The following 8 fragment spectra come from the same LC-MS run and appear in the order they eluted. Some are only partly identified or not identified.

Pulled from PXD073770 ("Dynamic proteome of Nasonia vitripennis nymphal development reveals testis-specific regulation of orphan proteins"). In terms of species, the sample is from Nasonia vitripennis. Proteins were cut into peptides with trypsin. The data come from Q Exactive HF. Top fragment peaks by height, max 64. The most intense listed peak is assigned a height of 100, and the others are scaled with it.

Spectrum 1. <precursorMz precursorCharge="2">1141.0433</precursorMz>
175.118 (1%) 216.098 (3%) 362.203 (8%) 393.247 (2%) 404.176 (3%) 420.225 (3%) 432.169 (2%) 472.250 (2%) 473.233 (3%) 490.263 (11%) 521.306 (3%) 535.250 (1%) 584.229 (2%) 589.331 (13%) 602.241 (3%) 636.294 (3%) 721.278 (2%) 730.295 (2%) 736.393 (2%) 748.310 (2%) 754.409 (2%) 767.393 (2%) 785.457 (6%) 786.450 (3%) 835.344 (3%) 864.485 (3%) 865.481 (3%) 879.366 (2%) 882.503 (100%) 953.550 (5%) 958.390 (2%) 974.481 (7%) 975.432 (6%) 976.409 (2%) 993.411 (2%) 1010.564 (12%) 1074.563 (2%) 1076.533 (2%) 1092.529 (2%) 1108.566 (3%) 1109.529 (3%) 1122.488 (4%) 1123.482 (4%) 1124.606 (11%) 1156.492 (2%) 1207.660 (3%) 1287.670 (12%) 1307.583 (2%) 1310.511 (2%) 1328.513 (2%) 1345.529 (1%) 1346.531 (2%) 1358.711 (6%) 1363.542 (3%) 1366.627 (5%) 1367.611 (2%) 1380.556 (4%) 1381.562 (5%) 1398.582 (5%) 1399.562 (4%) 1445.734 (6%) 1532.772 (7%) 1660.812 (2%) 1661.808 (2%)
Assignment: TSQSSEQSSAYNGAPPVVQSQK with an M+1 precursor (0.99)
PTMs: none; Molecular formula: C94H150N28O38; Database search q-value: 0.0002
Fragment ions: y8+ = 882.50, y5+ = 589.33, y12+ = 1287.67, y10+ = 1010.56, y4+ = 490.26, y11+ = 1124.61, y3+ = 362.20, y15+ = 1532.77, y14+ = 1445.73, y7+ = 785.46, y13+ = 1358.71, b14-NH3+ = 1381.56, y9+ = 953.55, b14+ = 1398.58, b14-H2O+ = 1380.56, internal PPVVQ = 521.31, b6-H2O+ = 602.24, y8-NH3+ = 865.48, y8-H2O+ = 864.49, b4+ = 404.18, internal SQ = 216.10, y4-NH3+ = 473.23, b8+ = 835.34, b10+ = 993.41, y4-H2O+ = 472.25, y16+ iso1 = 1661.81, b7+ = 748.31, internal PPVV = 393.25, b7-H2O+ = 730.30, y16+ = 1660.81, b13-NH3+ = 1310.51, b11+ = 1156.49

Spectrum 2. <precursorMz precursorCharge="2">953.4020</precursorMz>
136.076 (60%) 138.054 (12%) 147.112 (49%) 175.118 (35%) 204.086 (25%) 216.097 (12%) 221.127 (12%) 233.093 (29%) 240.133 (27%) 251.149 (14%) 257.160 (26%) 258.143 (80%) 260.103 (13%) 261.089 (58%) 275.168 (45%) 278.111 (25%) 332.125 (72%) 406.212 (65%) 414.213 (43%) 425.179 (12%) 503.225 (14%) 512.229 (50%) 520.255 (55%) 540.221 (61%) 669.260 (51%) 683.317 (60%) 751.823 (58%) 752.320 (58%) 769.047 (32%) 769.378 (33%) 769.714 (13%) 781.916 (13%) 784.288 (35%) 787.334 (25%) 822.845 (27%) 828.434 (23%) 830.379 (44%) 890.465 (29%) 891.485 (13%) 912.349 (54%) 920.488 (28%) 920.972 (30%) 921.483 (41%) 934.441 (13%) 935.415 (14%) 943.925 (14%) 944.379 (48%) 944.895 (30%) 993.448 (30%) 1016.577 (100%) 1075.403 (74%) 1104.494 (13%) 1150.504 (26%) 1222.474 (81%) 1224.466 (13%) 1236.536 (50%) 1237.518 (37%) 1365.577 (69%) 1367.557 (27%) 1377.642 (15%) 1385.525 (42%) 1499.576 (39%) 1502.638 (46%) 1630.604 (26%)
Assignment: MEAAHEDQYFYNMQK with an M+1 precursor (0.99)
PTMs: none; Molecular formula: C83H117N21O27S2; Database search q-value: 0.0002
Fragment ions: b10+ = 1222.47, y2-NH3+ = 258.14, b9+ = 1075.40, b3+ = 332.13, y10+ = 1365.58, y3+ = 406.21, b5+ = 540.22, y5+ = 683.32, imm. Y = 136.08, y11++ iso1 = 752.32, b2+ = 261.09, y11++ = 751.82, y4+ = 520.26, b8+ = 912.35, b6+ = 669.26, y9+ = 1236.54, a5+ = 512.23, y1+ = 147.11, prec-NH3++ = 944.38, y11+ = 1502.64, y2+ = 275.17, y6+ = 830.38, b11+ = 1385.53, b12+ = 1499.58, b7+ = 784.29, y7+ = 993.45, a2+ = 233.09, y13++ = 822.85, b11-H2O+ = 1367.56, y2-H2O+ = 257.16, b13+ = 1630.60, y12++ = 787.33, internal YN = 278.11, y4-NH3+ = 503.23, internal MQ = 260.10, y8-NH3+ = 1104.49, internal FYN = 425.18

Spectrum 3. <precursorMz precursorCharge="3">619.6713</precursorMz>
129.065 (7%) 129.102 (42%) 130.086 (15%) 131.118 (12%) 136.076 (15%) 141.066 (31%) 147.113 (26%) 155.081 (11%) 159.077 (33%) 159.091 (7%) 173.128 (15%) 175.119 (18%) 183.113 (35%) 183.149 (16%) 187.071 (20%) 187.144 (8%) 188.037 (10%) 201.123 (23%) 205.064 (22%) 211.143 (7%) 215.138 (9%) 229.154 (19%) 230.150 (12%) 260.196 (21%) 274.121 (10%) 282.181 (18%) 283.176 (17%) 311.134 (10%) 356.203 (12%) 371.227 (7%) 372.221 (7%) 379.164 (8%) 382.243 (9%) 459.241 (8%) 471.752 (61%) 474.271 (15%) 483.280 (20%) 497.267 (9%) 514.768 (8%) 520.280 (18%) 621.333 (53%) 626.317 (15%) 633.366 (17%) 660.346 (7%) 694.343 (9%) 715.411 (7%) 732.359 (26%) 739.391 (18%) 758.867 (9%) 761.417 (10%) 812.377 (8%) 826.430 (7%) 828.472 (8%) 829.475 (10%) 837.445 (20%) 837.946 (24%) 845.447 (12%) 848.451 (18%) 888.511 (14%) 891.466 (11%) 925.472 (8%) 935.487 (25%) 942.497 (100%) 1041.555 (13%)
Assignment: unidentified

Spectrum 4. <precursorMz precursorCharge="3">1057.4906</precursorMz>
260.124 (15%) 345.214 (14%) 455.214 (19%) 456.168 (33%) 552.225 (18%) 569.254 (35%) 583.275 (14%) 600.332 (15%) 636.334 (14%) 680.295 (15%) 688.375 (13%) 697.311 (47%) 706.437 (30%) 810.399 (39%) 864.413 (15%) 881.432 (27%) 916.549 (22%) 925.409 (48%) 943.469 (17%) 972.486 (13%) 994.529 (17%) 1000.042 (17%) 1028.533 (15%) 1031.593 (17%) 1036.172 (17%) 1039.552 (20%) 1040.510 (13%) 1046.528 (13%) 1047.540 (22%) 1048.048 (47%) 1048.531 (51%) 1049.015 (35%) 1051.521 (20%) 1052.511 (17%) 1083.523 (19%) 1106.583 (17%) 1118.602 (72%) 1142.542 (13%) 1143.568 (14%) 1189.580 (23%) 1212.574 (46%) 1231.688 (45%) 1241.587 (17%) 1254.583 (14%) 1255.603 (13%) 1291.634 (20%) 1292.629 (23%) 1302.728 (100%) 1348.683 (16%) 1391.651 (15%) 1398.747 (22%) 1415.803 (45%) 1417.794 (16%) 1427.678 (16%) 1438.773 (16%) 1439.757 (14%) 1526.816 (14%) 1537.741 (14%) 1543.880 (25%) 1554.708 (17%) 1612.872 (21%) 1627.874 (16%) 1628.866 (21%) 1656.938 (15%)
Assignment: RGFEVVYMTEPIDEYVVQQM[+15.9949]KEYDGK with an M+1 precursor (0.35)
Fragment ions: b10+ = 1212.57, b11-H2O+ iso1 = 1292.63, b11-H2O+ = 1291.63, b9+ = 1083.52, y10+ = 1241.59, b13+ = 1537.74, b6+ = 688.38, b19++ = 1142.54

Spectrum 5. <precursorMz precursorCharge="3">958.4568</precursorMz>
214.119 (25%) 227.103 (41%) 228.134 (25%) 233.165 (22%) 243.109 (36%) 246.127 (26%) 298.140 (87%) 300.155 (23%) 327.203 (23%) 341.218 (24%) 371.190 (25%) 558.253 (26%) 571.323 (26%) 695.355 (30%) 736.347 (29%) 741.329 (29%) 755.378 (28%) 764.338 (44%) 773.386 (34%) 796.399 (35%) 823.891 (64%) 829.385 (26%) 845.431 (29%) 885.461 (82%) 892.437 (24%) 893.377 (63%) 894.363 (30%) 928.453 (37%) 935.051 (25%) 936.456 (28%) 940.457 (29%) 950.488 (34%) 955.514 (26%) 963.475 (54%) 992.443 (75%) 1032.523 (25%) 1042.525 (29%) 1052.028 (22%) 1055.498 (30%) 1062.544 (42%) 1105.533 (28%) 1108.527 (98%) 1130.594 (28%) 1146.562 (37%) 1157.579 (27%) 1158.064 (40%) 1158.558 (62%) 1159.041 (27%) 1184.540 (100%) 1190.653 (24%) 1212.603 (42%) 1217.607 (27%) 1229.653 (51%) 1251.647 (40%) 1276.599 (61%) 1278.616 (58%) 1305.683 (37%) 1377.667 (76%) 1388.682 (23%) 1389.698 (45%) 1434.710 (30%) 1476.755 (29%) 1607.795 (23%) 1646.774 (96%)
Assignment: IC[+57.0215]DPHLTAFEPEALGNLVEGM[+15.9949]EFHK with an M+3 precursor (0.90); alternatively DSINQVSEQTYMVVNDATDKIDGTTK with an M+1 precursor (0.05)
More than one sequence is compatible with the scan.
PTMs: carbamidomethylation on C2 and oxidation on M21; Molecular formula: C127H192N32O40S2; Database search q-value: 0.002
Fragment ions, assuming the first: b10+ = 1184.54, internal PEA = 298.14, y8+ = 992.44, y7+ = 893.38, y11+ = 1276.60, y12+ = 1389.70, y6+ = 764.34, y11-CH4SO+ = 1212.60, y8-CH4SO+ = 928.45, y12++ = 695.36, b9+ = 1055.50, b13++ = 741.33, b6+ = 736.35, y9+ = 1105.53, y7-CH4SO+ = 829.39, a2+ = 246.13, internal EALG = 371.19, internal NLV = 327.20

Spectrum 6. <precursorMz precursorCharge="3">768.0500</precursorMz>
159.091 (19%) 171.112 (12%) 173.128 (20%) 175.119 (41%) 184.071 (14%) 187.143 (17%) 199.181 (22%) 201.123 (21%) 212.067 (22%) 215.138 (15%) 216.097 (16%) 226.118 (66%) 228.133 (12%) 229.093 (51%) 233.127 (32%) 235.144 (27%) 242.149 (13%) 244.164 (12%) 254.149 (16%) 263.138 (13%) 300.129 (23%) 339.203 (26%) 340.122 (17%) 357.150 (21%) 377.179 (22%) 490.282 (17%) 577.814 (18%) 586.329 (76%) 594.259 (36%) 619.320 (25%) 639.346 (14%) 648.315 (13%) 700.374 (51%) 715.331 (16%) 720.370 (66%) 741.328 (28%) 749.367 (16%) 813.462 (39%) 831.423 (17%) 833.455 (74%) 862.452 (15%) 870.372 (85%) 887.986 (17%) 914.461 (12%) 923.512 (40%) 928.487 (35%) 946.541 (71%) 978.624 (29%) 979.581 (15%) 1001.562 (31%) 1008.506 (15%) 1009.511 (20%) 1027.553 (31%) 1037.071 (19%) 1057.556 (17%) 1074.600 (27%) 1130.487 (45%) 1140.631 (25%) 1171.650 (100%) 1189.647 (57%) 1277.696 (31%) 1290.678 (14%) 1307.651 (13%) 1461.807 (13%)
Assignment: GHANDVFEPYPQLLTEMALR with an M+1 precursor (0.99)
PTMs: none; Molecular formula: C103H157N27O31S; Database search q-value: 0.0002
Fragment ions: y10+ = 1171.65, b8+ = 870.37, y10++ = 586.33, y7+ = 833.46, y8+ = 946.54, y6+ = 720.37, internal PQ = 226.12, b10+ = 1130.49, y1+ = 175.12, b6+ = 594.26, b7+ = 741.33, y9+ = 1074.60, internal PQL = 339.20, y5+ = 619.32, y17-H2O++ = 1009.51, y10-NH3++ = 577.81, y9-NH3+ = 1057.56, y4+ = 490.28, internal LT-CO = 187.14, internal LT = 215.14, internal QL = 242.15

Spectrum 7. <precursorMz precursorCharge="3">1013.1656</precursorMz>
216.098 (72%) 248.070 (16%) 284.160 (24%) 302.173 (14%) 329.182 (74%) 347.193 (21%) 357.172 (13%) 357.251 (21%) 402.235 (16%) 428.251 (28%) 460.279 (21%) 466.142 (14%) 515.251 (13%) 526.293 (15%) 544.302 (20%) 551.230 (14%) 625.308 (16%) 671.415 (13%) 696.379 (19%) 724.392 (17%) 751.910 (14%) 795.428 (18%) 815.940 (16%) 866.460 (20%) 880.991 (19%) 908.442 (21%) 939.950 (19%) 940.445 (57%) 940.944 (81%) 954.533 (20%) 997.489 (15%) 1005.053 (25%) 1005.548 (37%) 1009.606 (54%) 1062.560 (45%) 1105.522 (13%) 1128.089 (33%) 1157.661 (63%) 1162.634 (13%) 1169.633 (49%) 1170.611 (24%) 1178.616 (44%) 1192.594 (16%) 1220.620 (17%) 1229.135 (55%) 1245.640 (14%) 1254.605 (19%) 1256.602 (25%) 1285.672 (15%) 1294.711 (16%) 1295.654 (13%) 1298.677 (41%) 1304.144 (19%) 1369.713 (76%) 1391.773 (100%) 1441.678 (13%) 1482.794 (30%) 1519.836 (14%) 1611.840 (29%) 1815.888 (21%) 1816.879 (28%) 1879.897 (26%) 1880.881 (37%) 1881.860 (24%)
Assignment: MSSC[+57.0215]LTTMDTFLQQPHPVLASMVLAEK with an M+2 precursor (0.99)
PTMs: carbamidomethylation on C4; Molecular formula: C131H215N33O41S4; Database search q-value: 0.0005
Fragment ions: y13+ = 1391.77, y3-H2O+ = 329.18, y11+ = 1157.66, y22++ = 1229.14, y19++ = 1062.56, y21++ = 1178.62, y18++ iso1 = 1005.55, y20++ = 1128.09, y18++ = 1005.05, y3+ = 347.19, y4+ = 460.28, y17++ = 954.53, y16++ = 880.99, y13++ = 696.38, y22-NH3++ = 1220.62, y12+ = 1294.71, y15-NH3++ = 815.94, y23++ = 1285.67, y14+ = 1519.84, b4+ = 466.14, y14-NH3++ = 751.91

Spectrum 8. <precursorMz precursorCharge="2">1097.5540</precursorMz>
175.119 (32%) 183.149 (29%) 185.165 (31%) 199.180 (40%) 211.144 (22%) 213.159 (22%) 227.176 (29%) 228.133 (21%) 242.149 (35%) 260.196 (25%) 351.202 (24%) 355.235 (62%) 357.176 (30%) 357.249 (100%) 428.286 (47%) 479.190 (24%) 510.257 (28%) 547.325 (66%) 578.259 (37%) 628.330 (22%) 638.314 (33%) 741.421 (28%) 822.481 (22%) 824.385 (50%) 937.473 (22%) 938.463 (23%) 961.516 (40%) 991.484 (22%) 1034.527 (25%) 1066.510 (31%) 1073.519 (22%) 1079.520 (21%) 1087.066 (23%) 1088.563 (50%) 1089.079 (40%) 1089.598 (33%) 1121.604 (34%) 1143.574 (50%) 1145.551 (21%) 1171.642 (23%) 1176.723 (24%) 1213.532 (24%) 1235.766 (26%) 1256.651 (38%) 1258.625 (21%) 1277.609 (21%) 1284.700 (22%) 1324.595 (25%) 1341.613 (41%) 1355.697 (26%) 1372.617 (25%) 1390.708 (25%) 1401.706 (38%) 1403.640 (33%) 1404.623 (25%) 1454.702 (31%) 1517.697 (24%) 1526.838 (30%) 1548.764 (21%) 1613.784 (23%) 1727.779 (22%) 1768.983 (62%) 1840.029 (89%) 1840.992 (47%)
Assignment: VLGFC[+57.0215]DFVLPSDKFPVGFK with a sodium ion in place of a proton (+21.982 Da) (unlocalised) (0.35)
Fragment ions: y5+ = 547.33, b14++ = 824.39, prec-H2O++ = 1088.56, y10+ = 1121.60, a2+ = 185.17, b12+ = 1372.62, y3+ = 351.20, y17++ = 991.48, b9+ = 1073.52, b2+ = 213.16, y7+ = 822.48, b15-NH3+ = 1727.78